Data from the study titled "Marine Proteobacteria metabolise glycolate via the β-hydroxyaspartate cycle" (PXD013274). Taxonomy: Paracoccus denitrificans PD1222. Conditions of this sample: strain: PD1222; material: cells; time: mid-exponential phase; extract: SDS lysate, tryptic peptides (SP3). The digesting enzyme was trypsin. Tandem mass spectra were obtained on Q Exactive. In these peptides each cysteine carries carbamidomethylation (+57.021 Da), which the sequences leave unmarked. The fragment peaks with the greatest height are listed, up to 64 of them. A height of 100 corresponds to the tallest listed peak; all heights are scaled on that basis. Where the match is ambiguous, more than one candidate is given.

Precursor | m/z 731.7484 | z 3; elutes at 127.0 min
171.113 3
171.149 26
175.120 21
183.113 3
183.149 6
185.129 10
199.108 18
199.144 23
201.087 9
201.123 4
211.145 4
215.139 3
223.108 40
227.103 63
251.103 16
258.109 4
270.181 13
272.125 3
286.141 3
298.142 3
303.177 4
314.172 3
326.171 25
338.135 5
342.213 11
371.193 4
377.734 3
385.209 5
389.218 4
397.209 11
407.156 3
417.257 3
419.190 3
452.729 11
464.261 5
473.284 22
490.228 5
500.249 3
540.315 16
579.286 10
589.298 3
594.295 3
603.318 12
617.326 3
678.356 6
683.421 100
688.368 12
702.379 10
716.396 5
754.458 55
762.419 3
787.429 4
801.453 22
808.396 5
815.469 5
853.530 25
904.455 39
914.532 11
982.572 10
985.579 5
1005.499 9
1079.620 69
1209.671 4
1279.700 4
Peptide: VVAFAEALLAEPEVAPIGLGAR
Match probability: 0.99
Modified residues: none | Precursor mass error: +1.3 ppm | Explained intensity: 74% | Taxon: Paracoccus denitrificans | Order not shown by the fragments: A5-E6, P16-I17, G18-L19, G20-A21
Annotation:
171.11  int. VA
171.15  a2
175.12  y1
183.15  int. PI-CO
185.13  int. AL
199.11  int. EP-CO
199.14  b2
201.09  int. AE
211.15  int. PI
227.10  int. EP
270.18  b3
272.13  int. AEA
298.14  int. AEP
303.18  y3
314.17  int. EAL
326.17  int. PEV
342.21  y7++
377.73  y8++
385.21  int. AEAL
389.22  int. VAFA
397.21  int. PEVA
417.26  b4
419.19  int. AFAE
473.28  y5
540.32  y11++
617.33  b6
683.42  y7
688.37  b7
754.46  y8
801.45  b8
853.53  y9
914.53  b9
982.57  y10
985.58  b10
1079.62  y11
1279.70  y13